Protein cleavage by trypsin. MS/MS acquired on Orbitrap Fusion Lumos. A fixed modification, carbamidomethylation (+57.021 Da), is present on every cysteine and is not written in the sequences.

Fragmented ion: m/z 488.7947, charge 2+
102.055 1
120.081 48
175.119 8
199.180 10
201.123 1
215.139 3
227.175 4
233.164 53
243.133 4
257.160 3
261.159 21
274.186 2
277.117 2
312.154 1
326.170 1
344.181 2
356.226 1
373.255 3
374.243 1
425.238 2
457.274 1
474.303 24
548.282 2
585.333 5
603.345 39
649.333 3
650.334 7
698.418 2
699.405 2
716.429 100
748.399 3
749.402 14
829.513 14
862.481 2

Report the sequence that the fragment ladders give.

From precursor m/z 488.7947 and charge 2+, the neutral mass comes to 975.575 Da.

Reading from the C-terminal end, the y series starts at water plus a proton (19.018):
y1 175.119: +156.101 = R
y2 274.186: +99.067 = V
y3 373.255: +99.069 = V
y4 474.303: +101.048 = T
y5 603.345: +129.042 = E
y6 716.429: +113.084 = L/I
y7 829.513: +113.084 = L/I
Delta (MH+ - last y): 147.07 = F

b series, reading in from the N-terminus, initial value a proton (1.007):
b2 261.159: +260.152 = a gap, perhaps F + L/I
b3 374.243: +113.084 = L/I

The peptide FLLETVVR is the match, with a theoretical mass of 975.575 Da. Caveat: nothing in these steps tells L from I.

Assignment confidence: 99%
Fragment matches: 175.119 y1 | 274.186 y2 | 373.255 y3 | 474.303 y4 | 603.345 y5 | 716.429 y6 | 829.513 y7 | 261.159 b2 | 374.243 b3 | 257.160 y2-NH3 | 457.274 y4-NH3 | 585.333 y5-H2O | 698.418 y6-H2O | 699.405 y6-NH3 | 233.164 a2 | 199.180 int(LL-CO) | 201.123 int(TV) | 215.139 int(LE-CO) | 227.175 int(LL) | 243.133 int(LE) | 326.170 int(LET-H2O) | 344.181 int(LET) | 102.055 imm(E) | 120.081 imm(F)